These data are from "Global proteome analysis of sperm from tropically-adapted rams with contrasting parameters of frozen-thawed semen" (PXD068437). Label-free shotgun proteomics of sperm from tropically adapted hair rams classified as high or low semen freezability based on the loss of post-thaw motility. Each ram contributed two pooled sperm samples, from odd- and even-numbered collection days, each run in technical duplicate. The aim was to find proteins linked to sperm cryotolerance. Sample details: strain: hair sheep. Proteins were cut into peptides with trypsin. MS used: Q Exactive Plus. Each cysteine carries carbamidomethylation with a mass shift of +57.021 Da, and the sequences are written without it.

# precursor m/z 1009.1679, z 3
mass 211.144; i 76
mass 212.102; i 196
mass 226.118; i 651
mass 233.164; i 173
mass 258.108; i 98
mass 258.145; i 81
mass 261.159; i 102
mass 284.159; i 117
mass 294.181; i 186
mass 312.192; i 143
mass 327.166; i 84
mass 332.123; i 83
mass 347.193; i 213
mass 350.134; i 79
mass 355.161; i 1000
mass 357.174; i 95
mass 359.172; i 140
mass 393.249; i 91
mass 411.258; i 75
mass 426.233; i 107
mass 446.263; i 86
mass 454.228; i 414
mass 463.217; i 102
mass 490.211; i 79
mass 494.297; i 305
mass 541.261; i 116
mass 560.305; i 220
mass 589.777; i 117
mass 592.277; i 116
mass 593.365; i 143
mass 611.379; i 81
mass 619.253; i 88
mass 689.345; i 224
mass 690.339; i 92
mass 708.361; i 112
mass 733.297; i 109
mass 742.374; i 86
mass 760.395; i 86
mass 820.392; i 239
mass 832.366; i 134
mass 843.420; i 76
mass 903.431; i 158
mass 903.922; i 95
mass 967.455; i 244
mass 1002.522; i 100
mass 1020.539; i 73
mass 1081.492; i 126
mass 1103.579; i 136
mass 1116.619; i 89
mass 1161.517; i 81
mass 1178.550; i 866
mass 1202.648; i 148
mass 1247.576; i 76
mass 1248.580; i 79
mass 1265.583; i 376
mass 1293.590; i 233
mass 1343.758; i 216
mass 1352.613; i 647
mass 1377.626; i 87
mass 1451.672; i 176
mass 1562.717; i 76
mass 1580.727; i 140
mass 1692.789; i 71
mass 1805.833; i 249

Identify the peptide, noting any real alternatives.
LFN[Deamidated]SFPITVTVPQEVSSPNFMENVAEK (95%)

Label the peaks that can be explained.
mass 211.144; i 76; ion int(PI)
mass 212.102; i 196; ion int(PN)
mass 226.118; i 651; ion int(PQ)
mass 233.164; i 173; ion a2
mass 258.108; i 98; ion int(QE)
mass 258.145; i 81; ion y2-H2O
mass 261.159; i 102; ion b2
mass 284.159; i 117; ion unassigned
mass 294.181; i 186; ion int(PIT-H2O)
mass 312.192; i 143; ion int(PIT)
mass 327.166; i 84; ion unassigned
mass 332.123; i 83; ion int(FN[Deamidated]S-H2O)
mass 347.193; i 213; ion y3
mass 350.134; i 79; ion int(FN[Deamidated]S)
mass 355.161; i 1000; ion int(PQE)
mass 357.174; i 95; ion int(QEV)
mass 359.172; i 140; ion int(PNF)
mass 393.249; i 91; ion unassigned
mass 411.258; i 75; ion int(PITV)
mass 426.233; i 107; ion int(TVPQ)
mass 446.263; i 86; ion y4
mass 454.228; i 414; ion int(VPQE)
mass 463.217; i 102; ion b4
mass 490.211; i 79; ion int(PNFM)
mass 494.297; i 305; ion unassigned
mass 541.261; i 116; ion int(PQEVS)
mass 560.305; i 220; ion y5
mass 589.777; i 117; ion y10^2
mass 592.277; i 116; ion b5-H2O
mass 593.365; i 143; ion unassigned
mass 611.379; i 81; ion int(PITVTV)
mass 619.253; i 88; ion int(PNFME)
mass 689.345; i 224; ion y6
mass 690.339; i 92; ion unassigned
mass 708.361; i 112; ion unassigned
mass 733.297; i 109; ion int(PNFMEN)
mass 742.374; i 86; ion unassigned
mass 760.395; i 86; ion unassigned
mass 820.392; i 239; ion y7
mass 832.366; i 134; ion unassigned
mass 843.420; i 76; ion unassigned
mass 903.431; i 158; ion y16^2
mass 903.922; i 95; ion unassigned
mass 967.455; i 244; ion y8
mass 1002.522; i 100; ion b9-H2O
mass 1020.539; i 73; ion b9
mass 1081.492; i 126; ion y9
mass 1103.579; i 136; ion b10-H2O
mass 1116.619; i 89; ion unassigned
mass 1161.517; i 81; ion y10-NH3
mass 1178.550; i 866; ion y10
mass 1202.648; i 148; ion b11-H2O
mass 1247.576; i 76; ion y11-H2O
mass 1248.580; i 79; ion y11-H2O+i
mass 1265.583; i 376; ion y11
mass 1293.590; i 233; ion unassigned
mass 1343.758; i 216; ion unassigned
mass 1352.613; i 647; ion y12
mass 1377.626; i 87; ion unassigned
mass 1451.672; i 176; ion y13
mass 1562.717; i 76; ion y14-H2O
mass 1580.727; i 140; ion y14
mass 1692.789; i 71; ion unassigned
mass 1805.833; i 249; ion y16

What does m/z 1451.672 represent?
m/z 1451.672 is assigned as y13, that is, the last 13 residues (VSSPNFMENVAEK), charge 1+.

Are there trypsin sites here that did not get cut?
There are none.

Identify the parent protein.
Uncharacterized protein (LOC101113728, A0AC11ESM5), residues 532 to 558; it is shared, with other genes numbering 1.

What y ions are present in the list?
y3, y4, y5, y6, y7, y8, y9, y10, y11, y12, y13, y14 and y16.